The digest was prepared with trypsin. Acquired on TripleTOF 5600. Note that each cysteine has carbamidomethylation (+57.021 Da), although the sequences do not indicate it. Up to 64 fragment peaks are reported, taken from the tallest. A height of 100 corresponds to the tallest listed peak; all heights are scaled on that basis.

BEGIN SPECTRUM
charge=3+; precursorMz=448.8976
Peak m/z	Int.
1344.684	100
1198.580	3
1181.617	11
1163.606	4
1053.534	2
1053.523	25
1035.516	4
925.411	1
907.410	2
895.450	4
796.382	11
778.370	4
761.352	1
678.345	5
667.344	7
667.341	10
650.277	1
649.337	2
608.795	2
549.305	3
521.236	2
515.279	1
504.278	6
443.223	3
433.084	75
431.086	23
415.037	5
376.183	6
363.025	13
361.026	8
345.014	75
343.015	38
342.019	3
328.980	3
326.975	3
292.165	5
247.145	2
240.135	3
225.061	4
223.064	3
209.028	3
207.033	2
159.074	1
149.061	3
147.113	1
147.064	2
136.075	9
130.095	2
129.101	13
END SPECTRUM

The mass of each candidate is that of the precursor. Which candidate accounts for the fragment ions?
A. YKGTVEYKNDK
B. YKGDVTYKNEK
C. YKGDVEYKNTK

YKGTVEYKNDK, listed as A.

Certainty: 99%
Peak annotations: 129.10: y1-H2O | 136.08: imm. Y | 147.11: y1 | 292.17: b2 | 376.18: y3 | 443.22: p-NH3³⁺ | 504.28: y4 | 521.24: int(YKND) | 549.31: b5 | 649.34: y5-H2O | 667.34: y5 | 678.35: b6 | 778.37: y6-H2O | 796.38: y6 | 895.45: y7 | 1035.52: y9-H2O | 1053.52: y9 | 1163.61: y10-H2O | 1181.62: y10 | 1198.58: b10 | 1344.68: p